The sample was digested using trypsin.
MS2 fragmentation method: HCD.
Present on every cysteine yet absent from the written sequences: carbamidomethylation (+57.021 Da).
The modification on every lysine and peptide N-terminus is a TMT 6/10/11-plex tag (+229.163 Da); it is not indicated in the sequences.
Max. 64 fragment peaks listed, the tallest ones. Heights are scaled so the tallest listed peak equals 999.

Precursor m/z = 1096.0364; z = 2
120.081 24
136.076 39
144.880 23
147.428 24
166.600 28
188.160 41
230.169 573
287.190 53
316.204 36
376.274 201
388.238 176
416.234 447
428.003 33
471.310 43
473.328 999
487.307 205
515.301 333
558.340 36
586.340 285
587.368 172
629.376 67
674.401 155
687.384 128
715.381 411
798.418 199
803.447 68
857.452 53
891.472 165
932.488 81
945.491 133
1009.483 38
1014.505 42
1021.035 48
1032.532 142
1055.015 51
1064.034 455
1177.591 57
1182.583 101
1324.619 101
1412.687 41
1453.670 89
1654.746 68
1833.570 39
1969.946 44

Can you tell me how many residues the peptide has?
A total of 15 residues.

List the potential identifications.
GEVAEM[Oxidation]FSYEESNPK
Confidence: 0.99

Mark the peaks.
imm(F) 120.081 | imm(Y) 136.076 | tag ion 230.169 | b1 287.190 | y1 376.274 | a2 388.238 | b2 416.234 | y2 473.328 | a3 487.307 | b3 515.301 | a4 558.340 | b4 586.340 | y3 587.368 | y4 674.401 | a5 687.384 | b5 715.381 | b6-CH4SO 798.418 | y5 803.447 | y6 932.488 | b7-CH4SO 945.491 | b7 1009.483 | parent-CH4SO(2+) 1064.034 | y8 1182.583 | b10-CH4SO 1324.619 | y10-CH4SO 1412.687 | b11-CH4SO 1453.670 | b13-CH4SO 1654.746

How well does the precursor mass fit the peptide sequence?
The deviation from the calculated m/z of 1096.0351 is +1.2 ppm.